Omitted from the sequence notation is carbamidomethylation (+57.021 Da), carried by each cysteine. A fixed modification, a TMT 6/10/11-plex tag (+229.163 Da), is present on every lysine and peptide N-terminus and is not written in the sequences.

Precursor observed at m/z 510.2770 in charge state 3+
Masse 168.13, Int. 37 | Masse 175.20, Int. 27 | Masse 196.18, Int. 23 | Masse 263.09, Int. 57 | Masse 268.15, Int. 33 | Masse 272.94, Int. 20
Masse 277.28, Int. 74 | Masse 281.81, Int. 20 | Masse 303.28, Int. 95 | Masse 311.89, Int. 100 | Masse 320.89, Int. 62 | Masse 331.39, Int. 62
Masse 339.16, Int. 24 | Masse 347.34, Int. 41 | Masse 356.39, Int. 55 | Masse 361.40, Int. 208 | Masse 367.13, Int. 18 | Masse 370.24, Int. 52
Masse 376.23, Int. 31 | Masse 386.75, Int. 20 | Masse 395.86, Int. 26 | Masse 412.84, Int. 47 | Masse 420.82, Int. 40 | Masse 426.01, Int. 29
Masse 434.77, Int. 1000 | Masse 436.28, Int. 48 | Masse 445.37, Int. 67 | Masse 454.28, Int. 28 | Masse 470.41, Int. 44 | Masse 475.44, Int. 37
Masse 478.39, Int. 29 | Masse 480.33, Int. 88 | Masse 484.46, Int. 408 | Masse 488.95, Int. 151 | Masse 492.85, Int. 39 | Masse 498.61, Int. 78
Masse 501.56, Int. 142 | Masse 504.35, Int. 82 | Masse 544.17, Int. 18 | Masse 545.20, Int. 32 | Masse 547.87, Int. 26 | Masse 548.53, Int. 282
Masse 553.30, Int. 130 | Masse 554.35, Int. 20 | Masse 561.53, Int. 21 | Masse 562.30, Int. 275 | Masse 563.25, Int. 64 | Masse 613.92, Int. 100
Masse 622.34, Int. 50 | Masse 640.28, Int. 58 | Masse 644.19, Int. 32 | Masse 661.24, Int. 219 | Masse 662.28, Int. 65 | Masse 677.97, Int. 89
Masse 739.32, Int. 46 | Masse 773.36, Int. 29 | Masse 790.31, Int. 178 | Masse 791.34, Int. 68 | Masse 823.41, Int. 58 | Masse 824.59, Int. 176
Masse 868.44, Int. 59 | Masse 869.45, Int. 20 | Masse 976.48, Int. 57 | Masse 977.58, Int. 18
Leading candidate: HSVSVEVQMQR (confidence 99%)
Modifications: only the fixed ones; Calculated mass: 1527.8031 Da; Mass error: +4.0 ppm; Share of listed intensity explained: 74%; Cleavages seen: 10 of 10; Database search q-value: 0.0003; Precursor neutral mass: 1527.809 Da
Fragment matches: 175.20 -> y1 +R | 303.28 -> y2 +Q | 562.30 -> y4 +QM | 661.24 -> y5 +V | 331.39 -> y5²⁺ | 790.31 -> y6 +E | 395.86 -> y6²⁺ | 445.37 -> y7²⁺ +V | 976.48 -> y8 +S | 488.95 -> y8²⁺ | 367.13 -> b1 +H | 454.28 -> b2 +S | 553.30 -> b3 +V | 640.28 -> b4 +S | 739.32 -> b5 +V | 370.24 -> b5²⁺ | 868.44 -> b6 +E | 434.77 -> b6²⁺ | 484.46 -> b7²⁺ +V | 548.53 -> b8²⁺ +Q | 613.92 -> b9²⁺ +M | 677.97 -> b10²⁺ +Q | 545.20 -> y4-NH3 | 622.34 -> b4-H2O | 311.89 -> b4-H2O²⁺ | 361.40 -> b5-H2O²⁺ | 339.16 -> a1 | 504.35 -> parent-H2O³⁺ | 554.35 -> b3+i | 563.25 -> y4+i | 662.28 -> y5+i | 791.34 -> y6+i | 869.45 -> b6+i | 977.58 -> y8+i

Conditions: Sample source (organism): Homo sapiens. Conditions of this sample: material: cells (streptavidin-enriched proximity-labeled proteins); genotype: doxycycline-inducible AT1R-APEX overexpression; extract: biotin-streptavidin enrichment; method: TMT multiplexed labeling, Orbitrap. Proteins were cut into peptides with trypsin. Precursors were fragmented using CID. Fragment m/z values are accurate only to about 0.5.